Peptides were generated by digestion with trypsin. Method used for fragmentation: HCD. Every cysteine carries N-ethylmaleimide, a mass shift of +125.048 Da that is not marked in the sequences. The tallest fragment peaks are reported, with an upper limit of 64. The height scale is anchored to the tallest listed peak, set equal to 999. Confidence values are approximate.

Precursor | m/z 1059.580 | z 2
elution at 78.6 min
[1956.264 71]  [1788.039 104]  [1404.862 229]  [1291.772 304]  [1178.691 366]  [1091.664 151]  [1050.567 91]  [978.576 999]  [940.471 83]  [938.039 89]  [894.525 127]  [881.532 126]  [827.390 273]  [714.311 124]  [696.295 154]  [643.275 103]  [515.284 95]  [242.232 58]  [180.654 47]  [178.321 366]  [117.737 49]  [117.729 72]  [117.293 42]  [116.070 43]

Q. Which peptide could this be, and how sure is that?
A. (+42.01)-SNSPNTALLSLPPLRPSPSK (prob. 0.99)

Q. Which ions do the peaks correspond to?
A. 515.284 y5; 881.532 y8; 978.576 y9; 1091.664 y10; 1178.691 y11; 1291.772 y12; 1404.862 y13; 1788.039 y17; 894.525 y17²⁺; 938.039 y18²⁺; 643.275 b6; 714.311 b7; 827.390 b8; 940.471 b9; 696.295 b7-H2O; 1050.567 precursor-H2O²⁺

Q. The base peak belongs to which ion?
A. Peak m/z 978.576 -> y9: the last 9 residues (PPLRPSPSK), charge 1+.

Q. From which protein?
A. Putative response to unfolded-protein (FGENESH: predicted gene_9.302, A0A0K3CKV8, Rhodotorula toruloides), residues 2 to 21 (other genes whose proteins hold it: 1).

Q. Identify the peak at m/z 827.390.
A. At m/z 827.390: b8, corresponding to the first 8 residues (SNSPNTAL), charge 1+.